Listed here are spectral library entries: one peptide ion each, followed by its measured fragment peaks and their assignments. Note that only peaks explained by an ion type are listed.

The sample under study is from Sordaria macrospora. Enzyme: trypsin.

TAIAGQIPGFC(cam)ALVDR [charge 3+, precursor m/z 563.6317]
120.080	36	F immonium
133.043	5	C(cam) immonium
145.097	15	a2
155.081	19	b2-H2O
157.133	4	int(AI-CO)
158.092	3	y1-NH3
173.091	20	b2
175.119	27	y1
185.128	3	int(AI)
185.164	6	int(LV-CO)
186.087	12	int(GQ)
213.159	6	int(LV)
257.125	17	int(AGQ)
268.165	3	b3-H2O
286.176	15	b3
290.146	7	y2
302.149	7	int(PGF)
357.216	8	b4
370.211	5	int(IAGQ)
389.213	14	y3
502.299	22	y4
517.756	15	y9^2+
524.281	13	b6-H2O
525.268	4	b6-NH3
542.292	12	b6
573.335	35	y5
637.377	4	b7-H2O
655.375	7	b7
733.368	41	y6
880.438	22	y7
937.461	50	y8
1034.512	100	y9
Probability correct: 0.99

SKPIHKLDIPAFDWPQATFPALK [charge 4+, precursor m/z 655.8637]
198.123	11	b2-H2O
216.134	12	b2
226.118	24	int(PQ)
260.197	3	y2
263.102	3	int(FD)
266.161	2	int(HK)
282.181	7	int(IPA)
297.155	5	int(PQA)
316.166	6	int(PAF)
348.202	3	int(PIH)
428.286	42	y4
431.192	37	int(PAFD)
476.295	2	int(KPIH)
477.771	2	y9-H2O^2+
516.816	2	b9^2+
545.267	2	int(PQATF)
563.333	5	b5
575.351	12	y5
617.272	6	int(PAFDW)
674.389	3	b12^2+
676.402	25	y6
704.408	4	int(PIHKLD)
729.425	3	y7-H2O
747.438	63	y7
825.447	6	b22^3+
857.482	2	y8-H2O
858.478	23	y8-NH3
875.501	19	y8
919.525	9	b8
937.503	9	b16^2+
954.534	3	y9-H2O
955.524	13	y9-NH3
972.555	100	y9
1032.622	25	b9
1462.786	47	b13
1648.884	17	b14
Probability correct: 0.99

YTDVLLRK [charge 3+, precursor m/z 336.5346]
72.082	21	V immonium
74.061	9	y1^2+
84.081	6	K-NH3 immonium
86.097	43	L/I immonium
112.087	2	R-NH3 immonium
129.102	4	y1-H2O
130.086	2	y1-NH3
136.076	100	Y immonium
147.113	3	y1
187.108	16	int(DV-CO)
189.087	8	int(TD-CO)
215.103	3	int(DV)
217.082	19	int(TD)
237.124	4	a2
265.193	3	y4^2+
282.181	2	y7^3+
286.185	1	y2-NH3
303.215	4	y2
314.730	3	y5^2+
316.150	6	int(TDV)
372.241	6	y6^2+
380.147	3	b3
416.297	26	y3
422.763	2	y7^2+
529.382	37	y4
628.450	23	y5
743.474	7	y6
Probability correct: 0.99

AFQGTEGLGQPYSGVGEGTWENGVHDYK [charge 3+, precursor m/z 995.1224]
219.113	17	b2
233.128	11	int(PY-CO)
261.123	5	int(PY)
276.134	9	int(FQ)
310.176	25	y2
347.171	8	b3
348.155	9	int(PYS)
356.190	4	int(GLGQ)
404.195	4	b4
405.179	4	int(PYSG)
425.204	15	y3
487.227	6	b5-H2O
488.218	4	b5-NH3
504.244	9	int(PYSGV)
562.263	27	y4
616.274	6	b6-H2O
673.293	5	b7-H2O
718.350	14	y6
746.330	4	y13^2+
786.372	8	b8-H2O
804.387	7	b8
832.393	17	y7
943.422	4	y8-H2O
961.439	12	y8
971.454	14	b10-H2O
989.455	17	b10
1147.525	15	y9
1248.550	10	y10
1305.576	20	y11
1319.587	7	b13-NH3
1434.610	7	y12
1474.617	7	y13-NH3
1491.649	62	y13
1590.693	6	y14
1647.737	14	y15
1734.773	29	y16
1976.851	5	y18-H2O
1994.885	100	y18
2104.922	8	y19-H2O
2350.061	12	y22
Probability correct: 0.99

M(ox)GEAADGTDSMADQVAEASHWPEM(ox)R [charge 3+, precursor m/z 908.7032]
201.087	19	int(EA)
205.064	57	b2
258.110	25	int(GEA)
258.157	13	y2-CH4SO
270.109	21	b3-CH4SO
318.112	16	int(MAD)
322.154	16	y2
329.144	8	int(GEAA)
334.107	73	b3
341.145	18	b4-CH4SO
387.137	7	b4-H2O
405.143	25	b4
412.184	15	b5-CH4SO
476.181	15	b5
484.250	46	y4-CH4SO
548.250	100	y4
670.332	17	y5-CH4SO
734.331	38	y5
894.417	8	y7-CH4SO
958.417	15	y7
965.458	9	y8-CH4SO
1029.440	17	y8
1067.457	8	y19^2+
1158.497	13	y9
1160.487	9	y21^2+
1160.979	19	y21^2+ isotope
1165.541	25	y10-CH4SO
1229.529	46	y10
1264.607	9	y11-CH4SO
1456.651	16	y12
1642.720	10	y14
Probability correct: 0.99

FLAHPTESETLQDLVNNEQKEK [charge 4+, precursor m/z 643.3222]
199.070	7	int(ES-H2O)
201.123	10	int(DL-CO)
209.103	42	int(AH)
217.082	8	int(ES)
229.119	9	int(DL)
233.165	62	a2
242.150	10	int(LQ)
244.092	21	int(QD)
258.145	7	y2-H2O
261.160	14	b2
276.156	8	y2
322.187	14	int(LAH)
357.176	21	int(LQD)
404.249	9	y3
441.259	16	a4
469.255	30	b4
532.312	16	y4
661.349	8	y5
663.838	11	y11-H2O^2+
775.396	23	y6
796.399	27	b7
865.411	24	b8-H2O
872.416	20	y7-NH3
883.432	15	b8
889.436	100	y7
971.473	10	y8-NH3
988.507	65	y8
994.453	9	b9-H2O
1012.475	43	b9
1042.496	8	y18-H2O^2+
1043.009	12	y18-NH3^2+
1051.523	14	y18^2+
1095.507	60	b10-H2O
1101.601	72	y9
1113.516	24	b10
1199.581	8	y10-NH3
1216.611	75	y10
1327.631	69	y11-NH3
1344.665	46	y11
1457.761	30	y12
1558.798	19	y13
2102.012	45	y18
Probability correct: 0.99